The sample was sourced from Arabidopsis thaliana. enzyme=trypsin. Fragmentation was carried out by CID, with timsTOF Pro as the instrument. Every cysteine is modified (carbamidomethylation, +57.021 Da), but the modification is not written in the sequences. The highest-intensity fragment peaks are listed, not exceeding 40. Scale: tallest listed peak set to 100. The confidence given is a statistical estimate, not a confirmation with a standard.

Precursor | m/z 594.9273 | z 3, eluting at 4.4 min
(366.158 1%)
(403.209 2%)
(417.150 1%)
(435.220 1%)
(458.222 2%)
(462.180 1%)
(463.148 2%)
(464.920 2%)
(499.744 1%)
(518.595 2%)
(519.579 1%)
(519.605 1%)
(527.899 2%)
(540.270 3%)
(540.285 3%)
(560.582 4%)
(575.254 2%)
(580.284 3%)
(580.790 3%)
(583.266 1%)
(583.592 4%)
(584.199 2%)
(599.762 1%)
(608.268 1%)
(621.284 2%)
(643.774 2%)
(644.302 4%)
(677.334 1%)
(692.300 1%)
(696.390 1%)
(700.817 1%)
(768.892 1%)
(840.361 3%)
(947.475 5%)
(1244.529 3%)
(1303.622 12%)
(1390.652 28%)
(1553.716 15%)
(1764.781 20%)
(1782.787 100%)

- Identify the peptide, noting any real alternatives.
  DNYSSGPDRNHHGGNR
Estimated probability: 0.99

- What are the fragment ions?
  366.158 [int(HGGN)], 403.209 [y_4+], 463.148 [b_4-NH3+], 540.270 [y_5+], 580.284 [y_10++], 580.790 [y_10++ 13C], 677.334 [y_6+], 947.475 [y_8+], 1303.622 [y_12+], 1390.652 [y_13+], 1553.716 [y_14+], 1782.787 [precursor+]

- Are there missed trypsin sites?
  It contains 1, located after R9.

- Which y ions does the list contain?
  y4, y5, y6, y8, y10, y12, y13 and y14.

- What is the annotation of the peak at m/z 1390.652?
  The ion at m/z 1390.652 is y_13+, corresponding to the last 13 residues (SSGPDRNHHGGNR), charge 1+.

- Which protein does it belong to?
  Transcription initiation factor TFIID subunit 15b (TAF15B, Q94KD0), residues 403 to 418; it is shared, with other genes numbering 1.